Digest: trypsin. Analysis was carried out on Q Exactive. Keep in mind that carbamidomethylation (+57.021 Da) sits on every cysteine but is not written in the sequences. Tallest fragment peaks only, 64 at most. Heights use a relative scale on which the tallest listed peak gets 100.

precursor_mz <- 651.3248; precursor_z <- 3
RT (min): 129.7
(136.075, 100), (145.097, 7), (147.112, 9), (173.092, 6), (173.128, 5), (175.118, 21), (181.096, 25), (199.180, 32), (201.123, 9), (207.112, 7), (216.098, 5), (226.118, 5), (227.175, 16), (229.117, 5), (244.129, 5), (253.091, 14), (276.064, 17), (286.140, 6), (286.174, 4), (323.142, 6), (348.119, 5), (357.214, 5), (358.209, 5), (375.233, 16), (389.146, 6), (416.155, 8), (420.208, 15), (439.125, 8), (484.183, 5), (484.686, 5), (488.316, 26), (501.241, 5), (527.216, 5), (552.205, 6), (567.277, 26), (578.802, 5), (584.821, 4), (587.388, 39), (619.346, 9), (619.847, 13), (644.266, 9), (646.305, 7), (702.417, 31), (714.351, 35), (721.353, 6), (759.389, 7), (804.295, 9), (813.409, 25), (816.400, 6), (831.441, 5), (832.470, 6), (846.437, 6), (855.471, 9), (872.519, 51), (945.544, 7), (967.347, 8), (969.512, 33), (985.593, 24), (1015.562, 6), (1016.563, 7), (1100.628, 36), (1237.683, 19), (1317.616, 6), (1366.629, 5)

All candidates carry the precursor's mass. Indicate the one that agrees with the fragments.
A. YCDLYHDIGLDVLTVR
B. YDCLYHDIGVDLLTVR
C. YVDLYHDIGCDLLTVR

Choice A (YCDLYHDIGLDVLTVR).

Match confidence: near certain, 99%
Labelled peaks:
| m/z | ion |
|---|---|
| 175.118 | y1+ |
| 375.233 | y3+ |
| 488.316 | y4+ |
| 587.388 | y5+ |
| 702.417 | y6+ |
| 872.519 | y8+ |
| 985.593 | y9+ |
| 1100.628 | y10+ |
| 1237.683 | y11+ |
| 619.346 | y11++ |
| 439.125 | b3+ |
| 552.205 | b4+ |
| 967.347 | b7+ |
| 484.183 | b7++ |
| 358.209 | y3-NH3+ |
| 173.128 | internal TV-CO |
| 201.123 | internal TV |
| 229.117 | internal DL |
| 253.091 | internal HD |
| 276.064 | internal CD |
| 286.140 | internal DIG |
| 389.146 | internal CDL |
| 416.155 | internal YHD |
| 136.075 | immonium Y |
| 484.686 | b7++ isotope |
| 619.847 | y11++ isotope |